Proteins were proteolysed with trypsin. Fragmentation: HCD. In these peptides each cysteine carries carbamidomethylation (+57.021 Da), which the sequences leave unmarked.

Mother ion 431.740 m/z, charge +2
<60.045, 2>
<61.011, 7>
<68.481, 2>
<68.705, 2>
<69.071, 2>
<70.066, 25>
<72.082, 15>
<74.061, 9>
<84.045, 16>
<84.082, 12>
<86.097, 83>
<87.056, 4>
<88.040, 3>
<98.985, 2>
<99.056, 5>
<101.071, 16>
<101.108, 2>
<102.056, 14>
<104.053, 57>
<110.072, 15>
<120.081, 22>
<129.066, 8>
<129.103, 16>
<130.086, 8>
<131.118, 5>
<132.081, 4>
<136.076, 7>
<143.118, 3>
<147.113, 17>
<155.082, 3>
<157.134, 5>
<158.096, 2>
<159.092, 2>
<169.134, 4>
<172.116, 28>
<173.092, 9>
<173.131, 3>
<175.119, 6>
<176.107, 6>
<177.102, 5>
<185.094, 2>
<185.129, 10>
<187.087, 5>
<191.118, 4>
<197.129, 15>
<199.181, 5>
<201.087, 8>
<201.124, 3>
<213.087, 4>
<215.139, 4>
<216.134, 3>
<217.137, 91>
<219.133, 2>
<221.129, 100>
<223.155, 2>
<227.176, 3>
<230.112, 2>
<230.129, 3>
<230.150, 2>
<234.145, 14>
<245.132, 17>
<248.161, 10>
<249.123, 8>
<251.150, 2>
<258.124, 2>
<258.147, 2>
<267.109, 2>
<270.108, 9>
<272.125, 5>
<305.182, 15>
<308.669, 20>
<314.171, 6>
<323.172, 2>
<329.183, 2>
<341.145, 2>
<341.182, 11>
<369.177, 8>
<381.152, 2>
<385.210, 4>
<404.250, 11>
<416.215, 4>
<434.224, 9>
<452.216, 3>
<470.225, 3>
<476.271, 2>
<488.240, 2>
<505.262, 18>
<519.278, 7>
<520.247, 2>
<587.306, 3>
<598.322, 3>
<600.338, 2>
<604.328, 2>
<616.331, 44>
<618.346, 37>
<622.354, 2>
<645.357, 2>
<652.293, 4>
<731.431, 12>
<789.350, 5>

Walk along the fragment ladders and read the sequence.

Precursor m/z = 431.740, charge = 2+, neutral mass = 861.465 Da.

Series: y; read from: C-terminus; start: water plus a proton (19.018):
y1 147.113: +128.095 = K
y2 234.145: +87.032 = S
y3 305.182: +71.037 = A
y4 434.224: +129.042 = E
y5 505.262: +71.038 = A
y6 618.346: +113.084 = L/I
y7 731.431: +113.085 = L/I
Intact peptide (MH+) less the final y ion: 131.04 = M

The matched sequence, MLLAEASK, has a theoretical mass of 861.463 Da. These steps cannot tell L from I.

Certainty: 0.99
Assigned peaks: 60.045 [imm S], 84.045 [imm E-H2O], 84.082 [imm K-NH3], 86.097 [imm L/I], 101.108 [imm K], 102.056 [imm E], 104.053 [imm M], 129.103 [y1-H2O], 130.086 [y1-NH3], 147.113 [y1], 216.134 [y2-H2O], 217.137 [a2], 234.145 [y2], 245.132 [b2], 272.125 [int(AEA)], 305.182 [y3], 314.171 [int(LAE)], 385.210 [int(LAEA)], 416.215 [y4-H2O], 434.224 [y4], 488.240 [y5-NH3], 505.262 [y5], 600.338 [y6-H2O], 618.346 [y6], 731.431 [y7]